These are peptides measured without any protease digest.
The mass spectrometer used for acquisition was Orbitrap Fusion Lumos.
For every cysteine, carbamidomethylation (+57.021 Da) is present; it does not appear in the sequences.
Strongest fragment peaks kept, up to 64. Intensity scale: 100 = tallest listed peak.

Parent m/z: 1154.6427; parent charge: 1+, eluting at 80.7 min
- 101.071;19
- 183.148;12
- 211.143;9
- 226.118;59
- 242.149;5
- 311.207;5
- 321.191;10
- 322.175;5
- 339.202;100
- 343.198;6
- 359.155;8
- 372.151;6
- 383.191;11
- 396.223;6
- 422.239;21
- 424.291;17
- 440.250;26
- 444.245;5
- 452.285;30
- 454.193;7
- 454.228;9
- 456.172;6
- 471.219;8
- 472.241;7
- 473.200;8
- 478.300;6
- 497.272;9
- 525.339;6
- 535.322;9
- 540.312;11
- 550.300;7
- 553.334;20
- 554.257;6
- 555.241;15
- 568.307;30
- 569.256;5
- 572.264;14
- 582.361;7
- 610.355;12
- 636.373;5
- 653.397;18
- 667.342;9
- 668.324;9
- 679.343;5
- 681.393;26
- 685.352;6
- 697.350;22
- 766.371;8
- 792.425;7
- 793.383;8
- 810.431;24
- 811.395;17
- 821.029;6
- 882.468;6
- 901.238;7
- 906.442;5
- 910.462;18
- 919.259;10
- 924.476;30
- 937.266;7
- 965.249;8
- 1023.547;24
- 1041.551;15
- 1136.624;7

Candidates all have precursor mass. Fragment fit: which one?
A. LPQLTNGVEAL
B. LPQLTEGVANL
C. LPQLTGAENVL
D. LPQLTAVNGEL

Best fit: C

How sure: near certain, 99%
Fragment ions: imm. Q at 101.07, a(2) at 183.15, b(2) at 211.14, a(3) at 311.21, b(3) at 339.20, QLT internal at 343.20, TGAE internal at 359.16, GAEN internal at 372.15, a(4) at 424.29, PQLT internal at 440.25, b(4) at 452.29, PQLTG internal at 497.27, a(5) at 525.34, b(5)-H2O at 535.32, b(5) at 553.33, PQLTGA internal at 568.31, a(6) at 582.36, b(6) at 610.36, a(7) at 653.40, b(7) at 681.39, y(7)-H2O at 685.35, b(8)-H2O at 792.43, b(8) at 810.43, b(9) at 924.48, b(10) at 1023.55, y(10) at 1041.55, p-H2O at 1136.62